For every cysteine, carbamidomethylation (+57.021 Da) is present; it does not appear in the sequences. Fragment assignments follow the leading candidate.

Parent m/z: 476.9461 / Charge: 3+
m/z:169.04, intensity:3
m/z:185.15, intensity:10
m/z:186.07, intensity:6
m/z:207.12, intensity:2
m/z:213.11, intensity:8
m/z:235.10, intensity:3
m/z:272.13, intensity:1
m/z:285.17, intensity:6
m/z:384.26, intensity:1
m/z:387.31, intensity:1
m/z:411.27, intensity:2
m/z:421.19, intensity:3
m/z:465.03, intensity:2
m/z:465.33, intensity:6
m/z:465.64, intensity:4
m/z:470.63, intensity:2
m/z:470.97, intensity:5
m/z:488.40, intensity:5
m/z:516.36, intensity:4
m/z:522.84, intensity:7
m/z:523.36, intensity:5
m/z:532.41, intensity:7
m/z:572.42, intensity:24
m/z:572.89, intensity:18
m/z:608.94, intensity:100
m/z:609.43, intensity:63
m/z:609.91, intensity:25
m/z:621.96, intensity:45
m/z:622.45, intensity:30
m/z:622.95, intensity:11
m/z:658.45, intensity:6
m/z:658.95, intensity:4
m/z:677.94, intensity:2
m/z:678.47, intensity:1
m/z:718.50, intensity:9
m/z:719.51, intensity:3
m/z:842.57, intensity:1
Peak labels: y3 +LVR 387.31 | y4 +T 488.40 | y6 +MV 718.50 | y9++ +KPT 522.84 | y11++ +DG 608.94 | y12++ +V 658.45 | b2 +IV 213.11 | b8 842.57 | a2 185.15 | y6 isotope 719.51
Candidate sequences:
- IVDGKPTMVTLVR - secure
Modifications: none
Calculated monoisotopic mass: 1427.8170 Da
Error: -0.4 ppm
Bonds covered: 7 of 12
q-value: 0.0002
Protein match: TetH (tetH, A4ZV25)
Residues: 357-369
Taxon: Acidithiobacillus caldus
Observed mass: 1427.816 Da

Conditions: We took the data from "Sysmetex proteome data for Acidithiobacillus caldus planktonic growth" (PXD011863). Species sampled: Acidithiobacillus caldus. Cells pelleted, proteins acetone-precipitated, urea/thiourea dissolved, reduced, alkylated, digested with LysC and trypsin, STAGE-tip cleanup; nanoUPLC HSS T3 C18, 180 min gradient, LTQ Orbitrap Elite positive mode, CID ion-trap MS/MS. The protein sample was treated with trypsin for digestion. MS used: LTQ Orbitrap Elite. Expect fragment mass errors of up to 0.5 m/z.